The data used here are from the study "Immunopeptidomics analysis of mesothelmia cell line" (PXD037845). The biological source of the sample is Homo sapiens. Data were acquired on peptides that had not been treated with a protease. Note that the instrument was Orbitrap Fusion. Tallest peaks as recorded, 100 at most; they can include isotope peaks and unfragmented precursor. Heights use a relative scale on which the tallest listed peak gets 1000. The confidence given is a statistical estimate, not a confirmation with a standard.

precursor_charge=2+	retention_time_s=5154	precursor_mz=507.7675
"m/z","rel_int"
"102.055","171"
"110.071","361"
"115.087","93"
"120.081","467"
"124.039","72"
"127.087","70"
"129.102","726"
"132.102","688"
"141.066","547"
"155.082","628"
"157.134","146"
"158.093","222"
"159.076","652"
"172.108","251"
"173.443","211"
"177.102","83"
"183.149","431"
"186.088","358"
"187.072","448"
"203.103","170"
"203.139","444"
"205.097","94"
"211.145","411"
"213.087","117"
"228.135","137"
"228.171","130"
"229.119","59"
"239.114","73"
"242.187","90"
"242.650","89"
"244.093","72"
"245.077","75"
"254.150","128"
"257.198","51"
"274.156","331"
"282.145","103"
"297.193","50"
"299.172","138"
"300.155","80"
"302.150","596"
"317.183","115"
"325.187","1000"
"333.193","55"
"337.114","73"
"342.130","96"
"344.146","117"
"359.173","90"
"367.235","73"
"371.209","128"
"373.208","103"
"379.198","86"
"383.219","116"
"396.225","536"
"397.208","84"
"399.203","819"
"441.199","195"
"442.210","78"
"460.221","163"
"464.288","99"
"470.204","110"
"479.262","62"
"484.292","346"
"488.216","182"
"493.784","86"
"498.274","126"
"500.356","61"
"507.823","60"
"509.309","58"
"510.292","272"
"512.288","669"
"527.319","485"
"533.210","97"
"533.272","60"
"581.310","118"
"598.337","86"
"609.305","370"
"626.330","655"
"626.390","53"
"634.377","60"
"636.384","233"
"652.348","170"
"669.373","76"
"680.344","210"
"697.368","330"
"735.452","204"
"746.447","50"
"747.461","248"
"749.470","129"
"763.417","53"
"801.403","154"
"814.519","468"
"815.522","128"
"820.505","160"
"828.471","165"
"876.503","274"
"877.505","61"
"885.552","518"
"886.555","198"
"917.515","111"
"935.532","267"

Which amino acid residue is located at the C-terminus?
L/I (leucine or isoleucine).

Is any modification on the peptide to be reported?
The answer is no.

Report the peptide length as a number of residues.
10 amino acid residues.

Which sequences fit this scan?
GEPGFPLNAI, very high

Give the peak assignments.
102.055 -> imm(E); 120.081 -> imm(F); 132.102 -> y1; 159.076 -> a2; 187.072 -> b2; 203.139 -> y2; 299.172 -> y3-H2O; 300.155 -> y3-NH3; 317.183 -> y3; 460.221 -> a5; 470.204 -> b5-H2O; 488.216 -> b5; 510.292 -> y5-NH3; 527.319 -> y5; 680.344 -> b7-H2O; 828.471 -> y8

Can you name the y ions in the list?
y1, y2, y3, y5 and y8.

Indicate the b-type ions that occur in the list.
b2 and b5.

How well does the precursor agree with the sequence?
The theoretical m/z is 507.7664, which gives an error of +2.2 ppm.